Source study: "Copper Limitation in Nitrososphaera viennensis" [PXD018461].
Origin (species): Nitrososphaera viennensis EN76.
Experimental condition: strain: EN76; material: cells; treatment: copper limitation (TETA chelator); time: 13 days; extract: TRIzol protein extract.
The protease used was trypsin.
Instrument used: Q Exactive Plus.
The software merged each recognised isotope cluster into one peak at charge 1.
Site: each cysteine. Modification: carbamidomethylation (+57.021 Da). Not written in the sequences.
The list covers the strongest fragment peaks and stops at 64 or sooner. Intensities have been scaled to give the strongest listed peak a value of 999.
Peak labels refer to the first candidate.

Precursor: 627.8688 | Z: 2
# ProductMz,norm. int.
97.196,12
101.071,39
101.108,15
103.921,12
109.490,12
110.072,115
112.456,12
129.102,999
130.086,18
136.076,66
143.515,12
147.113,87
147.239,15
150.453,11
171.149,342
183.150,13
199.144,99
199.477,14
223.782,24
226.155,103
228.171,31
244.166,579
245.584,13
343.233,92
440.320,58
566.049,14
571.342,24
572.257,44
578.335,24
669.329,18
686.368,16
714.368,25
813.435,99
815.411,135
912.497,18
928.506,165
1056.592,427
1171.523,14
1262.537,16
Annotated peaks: 101.108 = imm K, 129.102 = y1-H2O, 130.086 = y1-NH3, 147.113 = y1, 171.149 = a2, 199.144 = b2, 226.155 = y2-H2O, 228.171 = internal-VK, 244.166 = y2, 343.233 = y3, 440.320 = b4, 571.342 = y5, 578.335 = y10^2, 686.368 = y6, 815.411 = y7, 912.497 = b8, 928.506 = y8, 1056.592 = y9
Putative peptide: VVKIEDIDVPK [99%]
Formula: C57H99N13O18; Theoretical neutral mass: 1253.7231 Da; Bond coverage: 9 of 10; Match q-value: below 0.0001; Taxon: Nitrososphaera viennensis